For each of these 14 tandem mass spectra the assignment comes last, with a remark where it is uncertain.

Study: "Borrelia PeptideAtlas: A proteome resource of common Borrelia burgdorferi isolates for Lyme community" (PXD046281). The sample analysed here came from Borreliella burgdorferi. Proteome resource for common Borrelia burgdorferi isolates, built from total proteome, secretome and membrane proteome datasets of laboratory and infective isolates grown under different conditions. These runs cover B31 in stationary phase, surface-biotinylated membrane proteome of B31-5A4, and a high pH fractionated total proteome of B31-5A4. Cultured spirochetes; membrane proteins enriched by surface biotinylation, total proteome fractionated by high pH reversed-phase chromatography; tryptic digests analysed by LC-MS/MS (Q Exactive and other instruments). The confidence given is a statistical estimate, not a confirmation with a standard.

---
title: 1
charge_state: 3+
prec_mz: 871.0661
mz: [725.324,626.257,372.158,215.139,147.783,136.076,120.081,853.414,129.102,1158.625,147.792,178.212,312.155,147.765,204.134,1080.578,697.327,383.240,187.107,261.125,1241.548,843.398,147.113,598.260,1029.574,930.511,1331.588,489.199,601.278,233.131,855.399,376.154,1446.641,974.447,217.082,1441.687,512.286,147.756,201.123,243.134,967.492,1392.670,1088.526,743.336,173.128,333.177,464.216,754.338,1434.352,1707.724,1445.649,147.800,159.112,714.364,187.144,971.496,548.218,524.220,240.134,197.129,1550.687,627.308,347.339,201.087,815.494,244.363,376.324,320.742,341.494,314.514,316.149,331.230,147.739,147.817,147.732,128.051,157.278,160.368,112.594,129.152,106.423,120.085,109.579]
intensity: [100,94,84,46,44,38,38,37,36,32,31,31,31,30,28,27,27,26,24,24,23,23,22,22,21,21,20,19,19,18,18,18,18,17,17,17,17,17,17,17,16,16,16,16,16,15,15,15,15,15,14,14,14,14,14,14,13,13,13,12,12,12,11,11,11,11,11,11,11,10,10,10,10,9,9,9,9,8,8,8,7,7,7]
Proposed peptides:
1) EIM[Oxidation]LDTLADFNDELMELHMEGK picked at isotope +1 (very strong)
Modified residues: oxidation on M3
Bonds covered: 12 of 21
Residues the ladder does not order: E1-I2, M3-A8, D9-F10, D12-L14
Matched peaks:
120.081  immonium F
129.102  y1-H2O
147.113  y1
187.107  y2-NH3
204.134  y2
215.139  a2
243.134  b2
316.149  y3-NH3
333.177  y3
372.158  b3-H2O
376.154  int(M[Oxidation]LD)
464.216  y4
489.199  int(DELM)
601.278  y5
697.327  y6-NH3
714.364  y6
843.398  y7
974.447  y8
1331.588  y11
1445.649  y12
1446.641  y12 isotope
1707.724  y14

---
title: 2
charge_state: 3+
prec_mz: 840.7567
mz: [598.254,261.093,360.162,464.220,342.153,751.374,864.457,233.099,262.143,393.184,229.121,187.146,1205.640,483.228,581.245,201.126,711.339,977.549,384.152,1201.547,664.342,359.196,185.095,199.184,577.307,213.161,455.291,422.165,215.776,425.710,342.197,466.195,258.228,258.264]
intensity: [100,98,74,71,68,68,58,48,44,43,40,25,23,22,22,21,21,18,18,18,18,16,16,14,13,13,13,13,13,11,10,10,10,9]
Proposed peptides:
1) EMVMPGDNVDIIVELISSIAMDK picked at isotope +1 (moderate)
2) EMVMPGDN[Deamidated]VDIIVELISSIAMDK (very weak)
The 1 Da shift has two readings: isotope or deamidation.
Matched peaks under the best match:
201.126  int(IS)
213.161  int(IV)
229.121  int(DI)
233.099  a2
261.093  b2
262.143  y2
342.153  b3-H2O
359.196  int(SSIA)
360.162  b3
384.152  int(PGDN)
393.184  y3
455.291  int(IIVE)
464.220  y4
483.228  int(PGDNV)
577.307  y5
598.254  int(PGDNVD)
664.342  y6
751.374  y7
864.457  y8
977.549  y9
1201.547  b11

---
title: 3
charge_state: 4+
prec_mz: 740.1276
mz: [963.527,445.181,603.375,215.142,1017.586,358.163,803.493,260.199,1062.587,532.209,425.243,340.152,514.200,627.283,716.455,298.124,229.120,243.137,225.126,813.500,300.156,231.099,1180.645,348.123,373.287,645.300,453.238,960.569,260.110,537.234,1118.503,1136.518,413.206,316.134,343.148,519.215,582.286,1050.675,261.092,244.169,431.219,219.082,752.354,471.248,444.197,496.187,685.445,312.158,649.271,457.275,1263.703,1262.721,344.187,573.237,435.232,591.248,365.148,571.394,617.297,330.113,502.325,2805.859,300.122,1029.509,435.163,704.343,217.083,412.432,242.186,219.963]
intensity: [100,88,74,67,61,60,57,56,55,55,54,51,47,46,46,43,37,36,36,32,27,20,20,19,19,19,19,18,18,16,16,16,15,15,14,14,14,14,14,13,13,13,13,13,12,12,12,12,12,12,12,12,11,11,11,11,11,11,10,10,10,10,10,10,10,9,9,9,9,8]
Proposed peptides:
1) ELDIESTSNFLPSMESIVC[Carbamidomethyl]SLTEILK picked at isotope +2 (very strong)
Modified residues: carbamidomethylation on C19
Bonds covered: 13 of 25
Residues the ladder does not order: E1-L2, E5-F10, L11-E15, S16-I17, L25-K26
Matched peaks:
215.142  a2
217.083  int(ES)
219.082  int(SM)
225.126  b2-H2O
229.120  int(LD)
231.099  int(TE)
242.186  y2-H2O
243.137  b2
260.110  int(VC[Carbamidomethyl])
260.199  y2
261.092  int(ME)
298.124  int(PSM-H2O)
316.134  int(PSM)
330.113  int(SME-H2O)
340.152  b3-H2O
344.187  int(LTE)
348.123  int(SME)
358.163  b3
373.287  y3
431.219  int(IEST)
435.163  int(SMES)
445.181  int(PSME)
453.238  b4-H2O
457.275  int(LTEI)
471.248  b4
502.325  y4
532.209  int(PSMES)
582.286  b5-H2O
603.375  y5
645.300  int(PSMESI)
716.455  y6
803.493  y7
963.527  y8
1062.587  y9
1118.503  b10-H2O
1136.518  b10
1262.721  y11

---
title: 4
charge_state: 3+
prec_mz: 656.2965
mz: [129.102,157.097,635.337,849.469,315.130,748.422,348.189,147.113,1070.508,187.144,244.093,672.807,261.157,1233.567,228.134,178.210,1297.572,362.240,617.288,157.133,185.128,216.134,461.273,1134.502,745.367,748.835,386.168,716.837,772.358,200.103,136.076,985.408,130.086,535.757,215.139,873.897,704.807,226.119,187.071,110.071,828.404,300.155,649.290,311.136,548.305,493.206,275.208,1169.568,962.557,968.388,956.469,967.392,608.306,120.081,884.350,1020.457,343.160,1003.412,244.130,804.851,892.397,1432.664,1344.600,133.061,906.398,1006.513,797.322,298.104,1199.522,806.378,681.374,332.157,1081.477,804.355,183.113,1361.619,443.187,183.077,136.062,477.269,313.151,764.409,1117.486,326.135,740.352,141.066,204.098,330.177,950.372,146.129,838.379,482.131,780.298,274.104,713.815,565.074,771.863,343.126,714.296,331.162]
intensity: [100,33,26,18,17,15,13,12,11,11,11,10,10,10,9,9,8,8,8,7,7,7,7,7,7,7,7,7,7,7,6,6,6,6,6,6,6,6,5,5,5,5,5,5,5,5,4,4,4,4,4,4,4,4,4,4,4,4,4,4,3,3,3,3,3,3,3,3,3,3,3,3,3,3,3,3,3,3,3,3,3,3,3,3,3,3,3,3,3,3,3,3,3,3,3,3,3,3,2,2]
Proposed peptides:
1) [Acetyl]-IADQAQYNQM[Oxidation]HM[Oxidation]LSNK picked at isotope +1 (moderate)
2) [Acetyl]-IADQ[Deamidated]AQYNQM[Oxidation]HM[Oxidation]LSNK (very weak)
3) [Acetyl]-IADQAQ[Deamidated]YNQM[Oxidation]HM[Oxidation]LSNK (very weak)
The 1 Da shift has two readings: isotope or deamidation.
Matched peaks under the best match:
110.071  immonium H
129.102  y1-H2O
130.086  y1-NH3
136.076  immonium Y
147.113  y1
244.130  y2-NH3
261.157  y2
330.177  y3-H2O
331.162  y3-NH3
348.189  y3
461.273  y4
608.306  y5
617.288  y10-CH4SO^2+
649.290  y10^2+
681.374  y6-CH4SO
704.807  y11-NH3^2+
716.837  y12-CH4SO^2+
745.367  y6
748.835  y12^2+
804.355  y13-NH3^2+
804.851  y13-NH3^2+ isotope
828.404  y7-CH4SO
892.397  y7
956.469  y8-CH4SO
1020.457  y8
1070.508  y9-CH4SO
1117.486  y9-NH3
1134.502  y9
1233.567  y10-CH4SO
1297.572  y10
1361.619  y11-CH4SO
1432.664  y12-CH4SO

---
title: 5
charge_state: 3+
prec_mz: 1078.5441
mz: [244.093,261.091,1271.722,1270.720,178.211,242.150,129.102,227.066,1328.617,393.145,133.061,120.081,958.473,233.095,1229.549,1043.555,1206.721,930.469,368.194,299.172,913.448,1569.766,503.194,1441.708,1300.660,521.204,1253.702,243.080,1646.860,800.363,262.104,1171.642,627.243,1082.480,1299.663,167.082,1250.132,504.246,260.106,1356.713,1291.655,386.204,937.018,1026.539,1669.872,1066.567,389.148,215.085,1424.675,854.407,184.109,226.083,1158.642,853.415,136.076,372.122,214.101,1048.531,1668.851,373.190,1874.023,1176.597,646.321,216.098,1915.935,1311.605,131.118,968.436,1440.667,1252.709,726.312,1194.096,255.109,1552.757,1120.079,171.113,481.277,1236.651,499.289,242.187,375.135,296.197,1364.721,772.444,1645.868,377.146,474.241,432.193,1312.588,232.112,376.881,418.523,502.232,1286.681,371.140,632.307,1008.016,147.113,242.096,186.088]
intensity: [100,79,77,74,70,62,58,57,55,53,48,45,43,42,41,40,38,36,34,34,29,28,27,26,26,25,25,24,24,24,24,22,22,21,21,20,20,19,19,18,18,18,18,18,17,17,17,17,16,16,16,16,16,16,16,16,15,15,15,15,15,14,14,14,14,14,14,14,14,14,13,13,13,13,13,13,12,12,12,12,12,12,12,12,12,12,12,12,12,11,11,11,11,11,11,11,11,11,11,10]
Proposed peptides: unknown

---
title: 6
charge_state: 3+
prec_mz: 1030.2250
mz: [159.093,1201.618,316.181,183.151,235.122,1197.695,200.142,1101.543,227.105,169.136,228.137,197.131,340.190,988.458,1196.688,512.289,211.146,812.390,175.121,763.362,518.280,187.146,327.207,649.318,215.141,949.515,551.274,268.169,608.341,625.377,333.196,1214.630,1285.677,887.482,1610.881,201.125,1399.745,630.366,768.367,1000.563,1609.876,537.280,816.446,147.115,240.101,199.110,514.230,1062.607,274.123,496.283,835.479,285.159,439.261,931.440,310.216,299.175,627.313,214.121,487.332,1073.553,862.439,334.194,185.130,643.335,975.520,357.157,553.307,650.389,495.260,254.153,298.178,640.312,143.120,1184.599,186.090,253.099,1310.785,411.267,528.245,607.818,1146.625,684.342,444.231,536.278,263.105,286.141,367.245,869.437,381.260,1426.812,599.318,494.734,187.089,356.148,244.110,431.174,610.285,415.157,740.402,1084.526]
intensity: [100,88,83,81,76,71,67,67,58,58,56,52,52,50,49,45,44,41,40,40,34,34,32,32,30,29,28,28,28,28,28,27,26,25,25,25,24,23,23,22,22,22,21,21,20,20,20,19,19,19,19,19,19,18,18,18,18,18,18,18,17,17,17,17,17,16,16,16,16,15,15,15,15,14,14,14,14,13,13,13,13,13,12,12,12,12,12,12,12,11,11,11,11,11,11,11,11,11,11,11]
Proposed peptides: unidentified

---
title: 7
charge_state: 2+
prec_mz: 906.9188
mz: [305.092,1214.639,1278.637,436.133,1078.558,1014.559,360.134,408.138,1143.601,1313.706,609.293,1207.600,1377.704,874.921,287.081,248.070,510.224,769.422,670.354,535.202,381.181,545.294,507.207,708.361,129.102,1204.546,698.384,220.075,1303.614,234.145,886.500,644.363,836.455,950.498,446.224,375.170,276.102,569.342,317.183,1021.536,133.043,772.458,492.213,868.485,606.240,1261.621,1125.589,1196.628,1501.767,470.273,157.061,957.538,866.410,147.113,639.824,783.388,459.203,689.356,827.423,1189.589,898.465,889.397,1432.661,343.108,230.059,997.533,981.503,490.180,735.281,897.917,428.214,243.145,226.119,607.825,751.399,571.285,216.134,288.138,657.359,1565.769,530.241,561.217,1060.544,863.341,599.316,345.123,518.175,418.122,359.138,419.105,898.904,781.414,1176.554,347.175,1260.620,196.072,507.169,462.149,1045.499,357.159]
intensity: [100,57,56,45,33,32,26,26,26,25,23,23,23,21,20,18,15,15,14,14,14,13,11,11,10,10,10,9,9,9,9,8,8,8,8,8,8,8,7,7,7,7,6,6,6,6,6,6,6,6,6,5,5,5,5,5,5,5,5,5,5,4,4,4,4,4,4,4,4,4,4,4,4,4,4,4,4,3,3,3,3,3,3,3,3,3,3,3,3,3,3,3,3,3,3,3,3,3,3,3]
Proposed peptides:
1) C[Carbamidomethyl]SGMVAEGANKVVEM[Oxidation]SK (very strong)
Modified residues: carbamidomethylation on C1 and oxidation on M15
Bonds covered: 15 of 16
Residues the ladder does not order: C1-S2
Matched peaks:
129.102  y1-H2O
133.043  a1
147.113  y1
216.134  y2-H2O
220.075  a2
230.059  b2-H2O
234.145  y2
243.145  int(NK)
248.070  b2
276.102  int(SGM)
287.081  b3-H2O
288.138  int(GMV)
305.092  b3
317.183  y3-CH4SO
375.170  int(SGMV)
381.181  y3
408.138  a4
418.122  b4-H2O
436.133  b4
446.224  y4-CH4SO
492.213  y4-H2O
507.207  a5
510.224  y4
535.202  b5
545.294  y5-CH4SO
606.240  b6
607.825  y12-CH4SO^2+
609.293  y5
639.824  y12^2+
644.363  y6-CH4SO
657.359  y13-CH4SO^2+
689.356  y13^2+
708.361  y6
735.281  b7
751.399  y15-CH4SO^2+
772.458  y7-CH4SO
783.388  y15^2+
836.455  y7
863.341  b9
874.921  precursor-CH4SO^2+
886.500  y8-CH4SO
897.917  precursor-H2O^2+
950.498  y8
957.538  y9-CH4SO
1014.559  y10-CH4SO
1021.536  y9
1060.544  y10-H2O
1078.558  y10
1143.601  y11-CH4SO
1176.554  a12
1189.589  y11-H2O
1204.546  b12
1207.600  y11
1214.639  y12-CH4SO
1260.620  y12-H2O
1261.621  y12-NH3
1278.637  y12
1303.614  b13
1313.706  y13-CH4SO
1377.704  y13
1432.661  b14
1501.767  y15-CH4SO
1565.769  y15

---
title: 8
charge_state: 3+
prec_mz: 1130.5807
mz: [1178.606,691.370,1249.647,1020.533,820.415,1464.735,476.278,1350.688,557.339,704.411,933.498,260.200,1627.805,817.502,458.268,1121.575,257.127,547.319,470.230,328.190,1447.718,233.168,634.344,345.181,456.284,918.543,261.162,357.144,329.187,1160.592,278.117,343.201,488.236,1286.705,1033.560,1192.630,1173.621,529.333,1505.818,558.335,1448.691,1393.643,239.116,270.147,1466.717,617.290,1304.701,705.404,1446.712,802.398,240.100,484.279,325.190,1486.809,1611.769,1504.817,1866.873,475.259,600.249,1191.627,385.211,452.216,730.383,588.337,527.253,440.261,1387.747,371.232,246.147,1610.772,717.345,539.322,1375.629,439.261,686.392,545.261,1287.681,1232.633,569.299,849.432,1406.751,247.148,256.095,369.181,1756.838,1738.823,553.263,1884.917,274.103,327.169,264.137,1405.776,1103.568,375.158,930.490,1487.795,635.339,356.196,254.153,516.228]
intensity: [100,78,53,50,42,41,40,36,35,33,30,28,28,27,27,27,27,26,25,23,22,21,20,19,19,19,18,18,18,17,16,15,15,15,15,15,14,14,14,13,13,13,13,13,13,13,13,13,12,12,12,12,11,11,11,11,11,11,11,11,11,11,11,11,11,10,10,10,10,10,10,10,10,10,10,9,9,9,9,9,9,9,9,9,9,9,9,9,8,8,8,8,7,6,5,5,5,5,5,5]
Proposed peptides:
1) TKDLVFLTDGTITVQQYNTAGTSLEGSASEIK picked at isotope +2 (very weak)
2) TKDLVFLTDGTITVQQ[Deamidated]YNTAGTSLEGSASEIK picked at isotope +1 (very weak)
3) TKDLVFLTDGTITVQ[Deamidated]QYNTAGTSLEGSASEIK picked at isotope +1 (very weak)
Matched peaks under the best match:
233.168  int(FL-CO)
247.148  int(VF)
256.095  int(TDG-H2O)
257.127  int(QQ)
260.200  y2
261.162  int(FL)
274.103  int(TDG)
278.117  int(YN)
327.169  b3-H2O
328.190  int(DLV)
329.187  int(TVQ)
345.181  b3
356.196  int(VQQ)
371.232  y3-H2O
375.158  int(TDGT)
440.261  b4-H2O
456.284  int(KDLV)
458.268  b4
475.259  int(DLVF)
476.278  y4
529.333  a5
539.322  b5-H2O
547.319  y5
557.339  b5
558.335  b5 isotope
634.344  y6
635.339  y6 isotope
686.392  b6-H2O
691.370  y7
704.411  b6
705.404  b6 isotope
802.398  y8-H2O
817.502  b7
820.415  y8
918.543  b8
933.498  y9
1020.533  y10
1033.560  b9
1103.568  y11-H2O
1121.575  y11
1160.592  y12-H2O
1173.621  b11-H2O
1178.606  y12
1191.627  b11
1192.630  b11 isotope
1232.633  y13-NH3
1249.647  y13
1286.705  b12-H2O
1287.681  b12-NH3
1350.688  y14
1387.747  b13-H2O
1405.776  b13
1446.712  y15-H2O
1447.718  y15-NH3
1464.735  y15
1487.795  b14-NH3
1610.772  y16-NH3
1611.769  y16-NH3 isotope
1627.805  y16
1738.823  y17-NH3
1866.873  y18-NH3

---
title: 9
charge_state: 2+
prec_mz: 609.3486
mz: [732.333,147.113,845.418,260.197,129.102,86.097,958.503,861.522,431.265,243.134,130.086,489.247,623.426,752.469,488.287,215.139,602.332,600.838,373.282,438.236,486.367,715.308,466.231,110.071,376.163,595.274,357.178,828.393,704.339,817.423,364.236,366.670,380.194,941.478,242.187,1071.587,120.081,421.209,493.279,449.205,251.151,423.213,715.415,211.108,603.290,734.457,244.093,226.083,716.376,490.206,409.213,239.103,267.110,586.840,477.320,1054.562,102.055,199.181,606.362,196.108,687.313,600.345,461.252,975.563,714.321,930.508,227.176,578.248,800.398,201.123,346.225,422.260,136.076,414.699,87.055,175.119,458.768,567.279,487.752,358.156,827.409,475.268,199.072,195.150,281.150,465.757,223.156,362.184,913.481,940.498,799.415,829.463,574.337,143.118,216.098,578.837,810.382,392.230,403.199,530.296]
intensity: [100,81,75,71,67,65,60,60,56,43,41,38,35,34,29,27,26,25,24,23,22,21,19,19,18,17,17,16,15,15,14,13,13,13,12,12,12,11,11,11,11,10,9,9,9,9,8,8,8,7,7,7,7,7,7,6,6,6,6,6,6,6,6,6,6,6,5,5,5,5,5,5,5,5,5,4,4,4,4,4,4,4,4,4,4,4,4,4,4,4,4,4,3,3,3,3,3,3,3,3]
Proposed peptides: no reliable match

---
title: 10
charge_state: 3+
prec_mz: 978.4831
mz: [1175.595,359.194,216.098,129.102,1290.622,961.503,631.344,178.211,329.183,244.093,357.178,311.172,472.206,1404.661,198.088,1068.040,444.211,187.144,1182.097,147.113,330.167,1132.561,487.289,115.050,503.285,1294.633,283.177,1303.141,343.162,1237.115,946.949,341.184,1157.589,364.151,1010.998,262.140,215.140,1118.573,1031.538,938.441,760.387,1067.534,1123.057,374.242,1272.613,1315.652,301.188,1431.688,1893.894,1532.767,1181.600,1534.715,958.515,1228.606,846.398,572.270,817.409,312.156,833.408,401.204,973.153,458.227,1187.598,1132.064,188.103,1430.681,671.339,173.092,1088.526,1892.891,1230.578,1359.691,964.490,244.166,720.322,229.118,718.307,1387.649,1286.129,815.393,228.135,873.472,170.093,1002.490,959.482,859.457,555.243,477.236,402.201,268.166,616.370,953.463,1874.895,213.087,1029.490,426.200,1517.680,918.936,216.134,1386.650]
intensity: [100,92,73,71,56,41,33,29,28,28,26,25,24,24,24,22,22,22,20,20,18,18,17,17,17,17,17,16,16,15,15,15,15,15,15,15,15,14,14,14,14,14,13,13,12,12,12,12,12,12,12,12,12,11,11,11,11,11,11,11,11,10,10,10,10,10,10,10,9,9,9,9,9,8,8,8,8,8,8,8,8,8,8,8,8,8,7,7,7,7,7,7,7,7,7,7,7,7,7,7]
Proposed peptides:
1) [Acetyl]-ATIDQ[Deamidated]VELKGTSDKNN[Deamidated]GSGTLEGSKPDK (weak)
2) [Acetyl]-ATIDQVELKGTSDKNN[Deamidated]GSGTLEGSKPDK picked at isotope +1 (weak)
The 1 Da shift has two readings: isotope or deamidation.
Matched peaks under the best match:
129.102  y1-H2O
147.113  y1
262.140  y2
312.156  int(TID-H2O)
330.167  int(TID)
341.184  y3-H2O
359.194  y3
401.204  int(GTLE)
402.201  int(EGSK)
487.289  y4
631.344  y6
760.387  y7
815.393  y16-H2O^2+
873.472  y8
938.441  y19-NH3^2+
946.949  y19^2+
1002.490  y20-NH3^2+
1010.998  y20^2+
1031.538  y10
1067.534  y21^2+
1068.040  y21^2+ isotope
1118.573  y11
1123.057  y22-H2O^2+
1132.064  y22^2+
1132.561  y22^2+ isotope
1157.589  y12-H2O
1175.595  y12
1181.600  y23^2+
1182.097  y23^2+ isotope
1237.115  y24-H2O^2+
1272.613  y13-H2O
1290.622  y13
1294.633  y25-H2O^2+
1386.650  y14-H2O
1387.649  y14-NH3
1404.661  y14
1532.767  y15
1874.895  y19-H2O
1892.891  y19
1893.894  y19 isotope

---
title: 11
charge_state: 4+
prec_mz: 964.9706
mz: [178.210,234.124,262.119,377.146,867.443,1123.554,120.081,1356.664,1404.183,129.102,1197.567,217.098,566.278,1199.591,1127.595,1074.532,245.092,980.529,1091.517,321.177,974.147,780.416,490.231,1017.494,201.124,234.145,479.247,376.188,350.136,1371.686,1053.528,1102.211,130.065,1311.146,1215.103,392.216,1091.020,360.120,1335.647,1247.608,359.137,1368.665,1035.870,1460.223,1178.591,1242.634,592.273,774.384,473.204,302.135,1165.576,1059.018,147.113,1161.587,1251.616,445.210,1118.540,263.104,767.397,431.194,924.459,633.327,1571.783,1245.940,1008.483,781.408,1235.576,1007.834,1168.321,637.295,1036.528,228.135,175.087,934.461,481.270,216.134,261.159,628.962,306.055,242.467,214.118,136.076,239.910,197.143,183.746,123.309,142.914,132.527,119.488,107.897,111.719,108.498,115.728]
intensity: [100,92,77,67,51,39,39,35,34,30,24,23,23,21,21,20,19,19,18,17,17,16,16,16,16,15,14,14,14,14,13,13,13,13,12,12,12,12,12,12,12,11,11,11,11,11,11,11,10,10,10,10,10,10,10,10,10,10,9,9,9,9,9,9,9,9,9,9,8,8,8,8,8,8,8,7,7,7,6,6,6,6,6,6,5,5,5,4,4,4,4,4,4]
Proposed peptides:
1) NFDLFDSVIADKVNVM[Oxidation]GQFESKNDFISTLSSASSK (very strong)
Modified residues: oxidation on M16
Bonds covered: 19 of 34
Residues the ladder does not order: N1-F2, D6-V8, I9-Q18, F19-E20, S21-K22, T28-L29
Matched peaks:
120.081  immonium F
129.102  y1-H2O
147.113  y1
201.124  int(IS)
214.118  int(VN)
216.134  y2-H2O
234.124  a2
234.145  y2
245.092  b2-NH3
261.159  int(LF)
262.119  b2
263.104  int(FD)
302.135  int(DSV)
321.177  y3
350.136  int(FDS)
359.137  b3-H2O
360.120  b3-NH3
376.188  int(FDL)
377.146  b3
392.216  y4
445.210  int(SKND)
473.204  b4-NH3
479.247  y5
490.231  b4
566.278  y6
637.295  b5
780.416  y8
781.408  y8 isotope
867.443  y9
924.459  y17^2+
980.529  y10
1008.483  y19-NH3^2+
1127.595  y11
1242.634  y12
1356.664  y13
1460.223  y27^2+
1571.783  y15

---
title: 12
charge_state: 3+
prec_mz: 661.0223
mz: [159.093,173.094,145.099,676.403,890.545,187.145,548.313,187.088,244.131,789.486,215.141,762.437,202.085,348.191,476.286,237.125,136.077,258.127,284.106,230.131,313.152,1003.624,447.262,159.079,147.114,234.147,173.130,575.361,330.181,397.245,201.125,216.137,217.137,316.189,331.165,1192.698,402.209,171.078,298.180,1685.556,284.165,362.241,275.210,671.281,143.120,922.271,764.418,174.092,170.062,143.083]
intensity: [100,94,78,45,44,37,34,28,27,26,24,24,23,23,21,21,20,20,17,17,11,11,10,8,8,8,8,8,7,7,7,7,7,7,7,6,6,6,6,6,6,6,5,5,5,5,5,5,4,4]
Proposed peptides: none found

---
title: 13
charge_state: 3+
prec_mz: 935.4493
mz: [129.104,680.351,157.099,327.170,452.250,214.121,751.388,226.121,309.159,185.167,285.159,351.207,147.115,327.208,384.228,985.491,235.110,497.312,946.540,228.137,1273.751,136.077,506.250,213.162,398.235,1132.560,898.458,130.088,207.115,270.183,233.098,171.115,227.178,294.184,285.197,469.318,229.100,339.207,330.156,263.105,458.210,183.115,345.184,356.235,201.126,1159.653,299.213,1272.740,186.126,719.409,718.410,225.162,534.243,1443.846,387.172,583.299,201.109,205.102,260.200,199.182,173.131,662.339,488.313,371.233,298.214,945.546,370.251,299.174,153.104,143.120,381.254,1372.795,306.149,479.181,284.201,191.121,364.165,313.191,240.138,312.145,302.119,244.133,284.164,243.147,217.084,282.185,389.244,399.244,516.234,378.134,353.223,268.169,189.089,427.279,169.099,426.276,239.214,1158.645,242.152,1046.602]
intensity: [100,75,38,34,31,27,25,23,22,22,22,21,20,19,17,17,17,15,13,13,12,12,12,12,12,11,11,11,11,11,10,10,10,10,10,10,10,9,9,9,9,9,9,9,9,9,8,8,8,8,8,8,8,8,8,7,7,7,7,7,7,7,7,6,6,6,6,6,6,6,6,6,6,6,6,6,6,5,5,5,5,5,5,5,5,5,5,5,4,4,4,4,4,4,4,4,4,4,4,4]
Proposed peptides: unassigned

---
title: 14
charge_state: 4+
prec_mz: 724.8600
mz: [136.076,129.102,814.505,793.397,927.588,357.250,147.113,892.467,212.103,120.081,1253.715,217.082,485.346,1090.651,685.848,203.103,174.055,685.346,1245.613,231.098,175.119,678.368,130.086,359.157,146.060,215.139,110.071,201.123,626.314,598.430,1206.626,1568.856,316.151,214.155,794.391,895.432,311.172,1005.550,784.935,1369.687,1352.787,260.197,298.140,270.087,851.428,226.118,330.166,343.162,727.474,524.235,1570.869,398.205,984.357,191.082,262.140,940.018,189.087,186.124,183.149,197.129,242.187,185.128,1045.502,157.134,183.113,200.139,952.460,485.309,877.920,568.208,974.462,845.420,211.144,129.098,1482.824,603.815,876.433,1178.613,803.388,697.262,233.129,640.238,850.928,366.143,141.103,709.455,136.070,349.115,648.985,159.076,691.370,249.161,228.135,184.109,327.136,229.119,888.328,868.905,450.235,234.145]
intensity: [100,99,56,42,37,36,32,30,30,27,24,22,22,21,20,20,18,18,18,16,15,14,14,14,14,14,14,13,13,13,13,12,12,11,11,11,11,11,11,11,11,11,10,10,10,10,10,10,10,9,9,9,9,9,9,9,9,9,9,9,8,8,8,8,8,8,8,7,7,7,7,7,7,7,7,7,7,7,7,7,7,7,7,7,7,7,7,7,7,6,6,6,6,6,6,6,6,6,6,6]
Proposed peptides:
1) [Acetyl]-N[Deamidated]DKWTGWSPNVSEVYYLSELKPIK (weak)
2) [Acetyl]-NDKWTGWSPNVSEVYYLSELKPIK picked at isotope +1 (very weak)
3) [Acetyl]-NDKWTGWSPN[Deamidated]VSEVYYLSELKPIK (very weak)
Matched peaks under the best match:
129.102  y1-H2O
130.086  y1-NH3
136.076  immonium Y
147.113  y1
242.187  y2-H2O
260.197  y2
298.140  int(VSE-H2O)
311.172  int(PNV)
316.151  int(VSE)
330.166  int(LSE)
357.250  y3
398.205  int(SPNV)
485.346  y4
598.430  y5
626.314  int(PNVSEV)
709.455  y6-H2O
727.474  y6
784.935  y13^2+
814.505  y7
927.588  y8
940.018  y16^2+
1090.651  y9
1253.715  y10
1352.787  y11
1568.856  y13